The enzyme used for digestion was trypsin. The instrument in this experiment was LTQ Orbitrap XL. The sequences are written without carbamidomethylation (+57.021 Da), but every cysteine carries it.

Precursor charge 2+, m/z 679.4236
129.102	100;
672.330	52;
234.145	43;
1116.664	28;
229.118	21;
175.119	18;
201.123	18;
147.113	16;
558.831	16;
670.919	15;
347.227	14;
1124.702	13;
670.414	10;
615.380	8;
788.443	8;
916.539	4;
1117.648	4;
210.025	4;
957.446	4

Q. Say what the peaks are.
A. 147.113 y1 +K | 234.145 y2 +S | 347.227 y3 +L | 788.443 y7 | 916.539 y8 +K | 1116.664 y10 +SL | 558.831 y10²⁺ | 615.380 y11²⁺ +L | 1124.702 b10 | 129.102 y1-H2O | 670.414 precursor-H2O²⁺ | 670.919 precursor-NH3²⁺ | 201.123 LS internal | 229.118 EV internal

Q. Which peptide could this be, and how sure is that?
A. KLSLKVNEVLSK [99%]

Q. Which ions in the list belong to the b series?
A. b10.